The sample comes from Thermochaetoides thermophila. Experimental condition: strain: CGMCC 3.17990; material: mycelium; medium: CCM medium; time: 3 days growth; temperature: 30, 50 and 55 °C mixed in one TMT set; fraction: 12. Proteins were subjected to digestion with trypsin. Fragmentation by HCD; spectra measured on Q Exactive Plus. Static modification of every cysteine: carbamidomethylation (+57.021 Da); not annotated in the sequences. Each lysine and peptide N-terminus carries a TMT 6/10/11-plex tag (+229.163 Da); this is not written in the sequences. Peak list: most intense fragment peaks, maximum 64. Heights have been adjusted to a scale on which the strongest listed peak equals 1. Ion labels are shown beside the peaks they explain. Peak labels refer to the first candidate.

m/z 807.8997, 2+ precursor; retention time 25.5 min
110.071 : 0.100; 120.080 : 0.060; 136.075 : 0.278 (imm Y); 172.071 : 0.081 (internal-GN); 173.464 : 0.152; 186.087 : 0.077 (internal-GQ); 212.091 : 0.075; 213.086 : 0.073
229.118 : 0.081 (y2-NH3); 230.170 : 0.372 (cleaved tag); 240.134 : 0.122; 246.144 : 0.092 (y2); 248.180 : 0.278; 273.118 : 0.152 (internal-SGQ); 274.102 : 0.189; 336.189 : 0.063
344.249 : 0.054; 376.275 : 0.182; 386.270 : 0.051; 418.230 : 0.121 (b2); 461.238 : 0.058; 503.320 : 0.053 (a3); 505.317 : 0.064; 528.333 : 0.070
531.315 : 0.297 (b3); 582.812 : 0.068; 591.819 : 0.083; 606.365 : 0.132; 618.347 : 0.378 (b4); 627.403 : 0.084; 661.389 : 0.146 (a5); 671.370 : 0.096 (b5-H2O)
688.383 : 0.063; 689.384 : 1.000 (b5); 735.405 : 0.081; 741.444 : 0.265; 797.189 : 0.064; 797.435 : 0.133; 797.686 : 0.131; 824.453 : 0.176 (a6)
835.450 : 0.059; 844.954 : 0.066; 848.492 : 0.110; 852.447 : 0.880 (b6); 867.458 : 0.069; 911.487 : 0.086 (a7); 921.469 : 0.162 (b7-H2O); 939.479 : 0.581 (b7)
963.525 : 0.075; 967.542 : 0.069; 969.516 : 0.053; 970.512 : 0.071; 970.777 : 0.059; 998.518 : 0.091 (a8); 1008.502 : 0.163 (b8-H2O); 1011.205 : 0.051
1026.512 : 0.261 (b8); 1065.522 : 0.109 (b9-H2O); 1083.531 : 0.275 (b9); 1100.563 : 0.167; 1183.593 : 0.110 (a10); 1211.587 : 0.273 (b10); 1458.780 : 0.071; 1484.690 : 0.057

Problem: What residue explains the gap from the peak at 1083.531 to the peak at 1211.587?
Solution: Between the peaks lies a gap of 128.056, matching glutamine (Q), for which the residue mass is 128.059.

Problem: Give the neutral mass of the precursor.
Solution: With 1.00728 as the proton mass, (m/z − 1.00728) × 2 = 1613.785 Da.

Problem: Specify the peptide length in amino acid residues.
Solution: It has 14 residues.

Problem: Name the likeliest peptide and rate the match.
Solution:
#1 GMLSAYSSGQTGNI - 0.99

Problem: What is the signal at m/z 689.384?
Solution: m/z 689.384 corresponds to b5, i.e. the first 5 residues (GMLSA), charge 1+.

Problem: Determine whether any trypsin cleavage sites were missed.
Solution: Missed sites: 0.